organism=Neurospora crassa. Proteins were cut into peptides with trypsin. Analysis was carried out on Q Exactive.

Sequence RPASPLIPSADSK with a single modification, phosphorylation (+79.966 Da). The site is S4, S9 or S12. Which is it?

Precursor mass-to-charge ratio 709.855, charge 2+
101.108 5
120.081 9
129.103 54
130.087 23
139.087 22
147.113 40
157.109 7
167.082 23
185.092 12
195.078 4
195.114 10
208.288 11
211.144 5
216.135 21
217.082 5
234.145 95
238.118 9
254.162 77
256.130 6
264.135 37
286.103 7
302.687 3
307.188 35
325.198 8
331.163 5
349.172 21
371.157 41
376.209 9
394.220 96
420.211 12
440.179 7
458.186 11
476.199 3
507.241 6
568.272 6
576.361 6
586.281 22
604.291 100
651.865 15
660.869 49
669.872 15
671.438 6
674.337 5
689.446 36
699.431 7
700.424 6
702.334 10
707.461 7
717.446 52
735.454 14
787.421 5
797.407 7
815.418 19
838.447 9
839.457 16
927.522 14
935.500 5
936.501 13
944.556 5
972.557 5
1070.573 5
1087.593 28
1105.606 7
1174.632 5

It is on S4, making the peptide RPAS[+79.9663]PLIPSADSK. The observation of y6+ at 604.291, b7+ at 815.418 and y9+ at 927.522 is consistent with S4 and inconsistent with S9. Supporting ion data: y2+ at 234.145, y3+ at 349.172 and y6+ at 604.291. Fit: S4, not S12.

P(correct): 99%
Marked peaks: y6+ (604.291); b4-H3PO4+ (394.220); y2+ (234.145); b2+ (254.162); y1-H2O+ (129.103); b7-H3PO4+ (717.446); prec-H3PO4++ (660.869); internal-PSAD (371.157); y1+ (147.113); b3-H2O+ (307.188); b11-H3PO4+ (1087.593); y1-NH3+ (130.087); internal-PS-H2O (167.082); y6-H2O+ (586.281); y3+ (349.172); y2-H2O+ (216.135); b7+ (815.418); y9+ (927.522); internal-PS (185.092); y4+ (420.211); internal-PSADS (458.186); b6+ (702.334); internal-PSA-H2O (238.118); b3+ (325.198); b7-H2O+ (797.407); internal-PSA (256.130); y5+ (507.241); immonium K (101.108); y3-H2O+ (331.163); a7+ (787.421); internal-PL (211.144); a6+ (674.337); b10-H3PO4+ (972.557); b12-H3PO4+ (1174.632)